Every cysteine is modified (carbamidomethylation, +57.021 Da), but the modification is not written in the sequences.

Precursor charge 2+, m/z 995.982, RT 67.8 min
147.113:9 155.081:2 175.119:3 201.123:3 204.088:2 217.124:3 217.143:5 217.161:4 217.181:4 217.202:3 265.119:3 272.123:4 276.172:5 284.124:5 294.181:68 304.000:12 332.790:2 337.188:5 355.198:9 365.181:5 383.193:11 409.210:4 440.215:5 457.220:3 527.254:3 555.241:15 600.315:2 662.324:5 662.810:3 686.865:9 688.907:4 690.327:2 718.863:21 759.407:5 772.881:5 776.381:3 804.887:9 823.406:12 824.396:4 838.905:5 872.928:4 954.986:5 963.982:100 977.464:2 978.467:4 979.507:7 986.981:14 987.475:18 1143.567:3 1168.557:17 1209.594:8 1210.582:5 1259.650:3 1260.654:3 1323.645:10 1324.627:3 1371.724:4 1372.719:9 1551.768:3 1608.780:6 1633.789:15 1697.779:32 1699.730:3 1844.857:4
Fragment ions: 147.113: y1 | 155.081: a2 | 201.123: int(TV) | 272.123: int(VGD) | 276.172: y2-H2O | 284.124: b3 | 294.181: y2 | 355.198: a4 | 365.181: b4-H2O | 383.193: b4 | 409.210: y3 | 440.215: b5 | 555.241: b6 | 662.324: y11++ | 686.865: y12-CH4SO++ | 718.863: y12++ | 759.407: y7-CH4SO | 776.381: y13++ | 804.887: y14++ | 823.406: y7 | 963.982: precursor-CH4SO++ | 979.507: y8 | 986.981: precursor-H2O++ | 987.475: precursor-NH3++ | 1168.557: b11 | 1209.594: y10 | 1323.645: y11 | 1372.719: y12-CH4SO | 1551.768: y13 | 1608.780: y14 | 1633.789: b16-CH4SO | 1697.779: b16 | 1844.857: b17
Peptide: (pyro)-QATVGDINTERPGM(ox)LDFK [very high, 99%]
Modified residues: cyclisation to pyroglutamate on the N-terminus and oxidation on M14; Elemental formula: C85H135N23O30S; Matched intensity: 80%; Neutral mass: 1989.949 Da; Order not shown by the fragments: Q1-T3, T9-E10, P12-L15

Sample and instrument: The sample is from Bos taurus. Recorded for this sample: material: testes parenchyma. Digestion enzyme: trypsin. The spectra come from Q Exactive, and fragmentation was by HCD.